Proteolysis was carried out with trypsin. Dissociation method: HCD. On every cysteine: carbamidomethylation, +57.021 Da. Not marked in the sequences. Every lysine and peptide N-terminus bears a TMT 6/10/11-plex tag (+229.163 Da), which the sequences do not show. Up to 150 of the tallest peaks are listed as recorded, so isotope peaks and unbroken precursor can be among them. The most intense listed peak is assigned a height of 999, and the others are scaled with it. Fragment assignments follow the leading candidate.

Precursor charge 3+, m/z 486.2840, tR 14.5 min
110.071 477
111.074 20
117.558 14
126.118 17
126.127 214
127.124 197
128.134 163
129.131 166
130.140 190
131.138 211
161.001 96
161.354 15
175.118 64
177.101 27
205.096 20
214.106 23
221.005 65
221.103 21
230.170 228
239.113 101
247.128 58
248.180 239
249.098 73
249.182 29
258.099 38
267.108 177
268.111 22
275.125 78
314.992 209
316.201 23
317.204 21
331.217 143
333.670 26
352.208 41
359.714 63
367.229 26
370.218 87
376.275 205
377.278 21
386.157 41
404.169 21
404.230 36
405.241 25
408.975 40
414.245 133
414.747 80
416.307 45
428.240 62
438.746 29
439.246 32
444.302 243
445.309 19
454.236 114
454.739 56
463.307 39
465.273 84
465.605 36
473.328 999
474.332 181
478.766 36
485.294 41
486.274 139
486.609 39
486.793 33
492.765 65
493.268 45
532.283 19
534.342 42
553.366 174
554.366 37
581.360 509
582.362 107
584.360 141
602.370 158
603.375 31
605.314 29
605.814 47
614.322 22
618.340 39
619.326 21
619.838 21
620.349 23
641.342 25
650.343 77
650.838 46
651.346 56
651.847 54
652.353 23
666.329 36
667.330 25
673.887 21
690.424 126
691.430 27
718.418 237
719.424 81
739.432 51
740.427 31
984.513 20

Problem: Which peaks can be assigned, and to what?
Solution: 376.28 [y1+ +K]; 473.33 [y2+ +P]; 602.37 [y3+ +E]; 739.43 [y4+ +H]; 370.22 [y4++]; 438.75 [y5++ +H]; 331.22 [b1+ +T]; 444.30 [b2+ +I]; 581.36 [b3+ +H]; 718.42 [b4+ +H]; 359.71 [b4++]; 428.24 [b5++ +H]; 984.51 [b6+ +E]; 492.77 [b6++]; 584.36 [y3-H2O+]; 532.28 [b7-H2O++]; 416.31 [a2+]; 553.37 [a3+]; 690.42 [a4+]; 239.11 [HE-CO internal]; 247.13 [HH-CO internal]; 249.10 [HE-H2O internal]; 267.11 [HE internal]; 275.13 [HH internal]; 386.16 [HHE-H2O internal]; 404.17 [HHE internal]; 110.07 [Imm-H]; 230.17 [whole tag]; 126.12 [reporter]; 126.13 [reporter]; 127.12 [reporter]; 128.13 [reporter]; 129.13 [reporter]; 130.14 [reporter]; 131.14 [reporter]; 111.07 [Imm-H 13C]; 268.11 [HE internal 13C]; 377.28 [y1+ 13C]; 439.25 [y5++ 13C]; 445.31 [b2+ 13C]; 474.33 [y2+ 13C]; 493.27 [b6++ 13C]; 554.37 [a3+ 13C]; 582.36 [b3+ 13C]; 603.38 [y3+ 13C]; 691.43 [a4+ 13C]; 719.42 [b4+ 13C]

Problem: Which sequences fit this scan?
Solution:
1) TIHHHEPK [firm, 99%]

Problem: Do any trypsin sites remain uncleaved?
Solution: Count: 0.

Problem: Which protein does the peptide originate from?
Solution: AT-rich interactive domain-containing protein 4A (Arid4a, F8VPQ2, Mus musculus), residues 409 to 416.

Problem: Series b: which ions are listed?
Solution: b1, b2, b3, b4, b5 and b6.

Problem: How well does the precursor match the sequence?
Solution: Calculated m/z: 486.2857; error: -3.5 ppm.